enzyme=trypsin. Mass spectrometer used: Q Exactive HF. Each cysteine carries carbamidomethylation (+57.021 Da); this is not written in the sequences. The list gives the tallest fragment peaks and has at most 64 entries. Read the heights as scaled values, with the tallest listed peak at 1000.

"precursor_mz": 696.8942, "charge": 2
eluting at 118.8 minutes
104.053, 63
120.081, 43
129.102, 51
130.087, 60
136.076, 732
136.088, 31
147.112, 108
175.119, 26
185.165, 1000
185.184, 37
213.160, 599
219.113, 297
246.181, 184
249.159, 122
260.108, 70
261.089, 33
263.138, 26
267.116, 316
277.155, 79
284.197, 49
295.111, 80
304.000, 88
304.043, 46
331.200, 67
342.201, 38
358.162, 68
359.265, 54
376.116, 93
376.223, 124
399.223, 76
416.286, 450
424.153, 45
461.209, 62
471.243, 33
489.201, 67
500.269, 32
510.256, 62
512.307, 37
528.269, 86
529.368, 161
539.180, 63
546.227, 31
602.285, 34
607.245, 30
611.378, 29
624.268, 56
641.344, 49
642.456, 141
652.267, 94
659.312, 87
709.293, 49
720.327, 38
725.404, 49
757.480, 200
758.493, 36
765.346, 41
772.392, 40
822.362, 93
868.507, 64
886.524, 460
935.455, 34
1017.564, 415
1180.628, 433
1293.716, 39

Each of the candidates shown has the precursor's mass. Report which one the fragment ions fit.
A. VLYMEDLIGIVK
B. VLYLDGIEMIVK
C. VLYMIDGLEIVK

A; VLYMEDLIGIVK.

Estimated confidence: 0.99
What each peak is: 185.165 is a2; 136.076 is Imm-Y; 213.160 is b2; 886.524 is y8; 416.286 is y4; 1180.628 is y10; 1017.564 is y9; 267.116 is YM-CO internal; 757.480 is y7; 246.181 is y2; 529.368 is y5; 642.456 is y6; 376.223 is b3; 249.159 is LY-CO internal; 147.112 is y1; 376.116 is MED internal; 295.111 is YM internal; 277.155 is LY internal; 399.223 is DLIG internal; 358.162 is EDL internal; 489.201 is MEDL internal; 868.507 is y8-H2O; 104.053 is Imm-M; 539.180 is YMED internal; 130.087 is y1-NH3; 359.265 is y3; 129.102 is y1-H2O; 284.197 is LIG internal; 424.153 is YME internal; 1293.716 is y11; 342.201 is DLI internal; 261.089 is ME internal; 471.243 is EDLI internal